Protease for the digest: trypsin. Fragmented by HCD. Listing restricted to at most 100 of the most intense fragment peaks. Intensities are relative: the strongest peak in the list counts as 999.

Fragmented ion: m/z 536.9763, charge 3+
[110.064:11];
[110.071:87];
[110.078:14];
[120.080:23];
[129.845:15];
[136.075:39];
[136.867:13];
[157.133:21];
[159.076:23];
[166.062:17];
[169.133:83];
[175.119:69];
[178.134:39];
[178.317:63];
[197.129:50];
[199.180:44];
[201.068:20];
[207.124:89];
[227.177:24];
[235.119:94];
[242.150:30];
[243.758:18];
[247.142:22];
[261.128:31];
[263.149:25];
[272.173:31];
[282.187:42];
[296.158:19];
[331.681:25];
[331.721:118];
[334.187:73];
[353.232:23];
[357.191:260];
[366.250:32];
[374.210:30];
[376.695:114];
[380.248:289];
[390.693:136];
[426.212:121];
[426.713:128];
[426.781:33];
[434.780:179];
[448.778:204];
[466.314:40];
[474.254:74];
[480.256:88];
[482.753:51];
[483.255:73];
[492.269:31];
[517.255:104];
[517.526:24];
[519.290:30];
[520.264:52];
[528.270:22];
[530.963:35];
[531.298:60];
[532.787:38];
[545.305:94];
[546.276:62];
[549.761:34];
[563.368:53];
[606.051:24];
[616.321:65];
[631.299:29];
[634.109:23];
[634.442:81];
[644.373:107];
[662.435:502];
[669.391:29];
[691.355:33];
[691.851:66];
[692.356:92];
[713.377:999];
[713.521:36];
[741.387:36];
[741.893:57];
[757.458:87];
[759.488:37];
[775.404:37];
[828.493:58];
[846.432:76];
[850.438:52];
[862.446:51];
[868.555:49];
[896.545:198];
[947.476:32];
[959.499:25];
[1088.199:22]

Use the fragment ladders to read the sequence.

Precursor m/z 536.9763 at 3+ works out to 1607.907 Da neutral mass.

y series (read from the C-terminus; start 19.018, water plus a proton):
y1 175.119: +156.101 = R
y2 272.173: +97.054 = P
y4 517.255: +245.082 = a gap that could be M + N
y5 616.321: +99.066 = V
y6 713.377: +97.056 = P
y7 850.438: +137.061 = H
Gap from the last y ion to MH+: 758.48 = a stretch of undetermined residues

b-ion series, N-terminus onward, starting at 1.007 (a proton):
b2 197.129: +196.122 = a gap that could be P + V
b3 353.232: +156.103 = R
b4 466.314: +113.082 = L/I
b5 563.368: +97.054 = P
b6 662.435: +99.067 = V
b7 759.488: +97.053 = P
b8 896.545: +137.057 = H

Reading, N- to C-terminus: {196.122}RLPVPHPV{245.082}PR (unresolved stretches are given as masses). Read L as L or I.

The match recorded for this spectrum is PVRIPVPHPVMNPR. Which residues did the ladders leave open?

- PV: calculated 196.121, observed 196.122
- MN: calculated 245.083, observed 245.082
The peptide's calculated mass is 1607.908 Da.

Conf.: firm
Peak annotations: 175.119 (y_1); 272.173 (y_2); 517.255 (y_4); 616.321 (y_5); 713.377 (y_6); 357.191 (y_6++); 850.438 (y_7); 474.254 (y_8++); 197.129 (b_2); 353.232 (b_3); 466.314 (b_4); 563.368 (b_5); 282.187 (b_5++); 662.435 (b_6); 331.721 (b_6++); 759.488 (b_7); 380.248 (b_7++); 896.545 (b_8); 448.778 (b_8++); 169.133 (a_2); 634.442 (a_6); 868.555 (a_8); 531.298 (p-NH3+++); 207.124 (int(PH-CO)); 235.119 (int(PH)); 334.187 (int(VPH)); 110.071 (immonium H)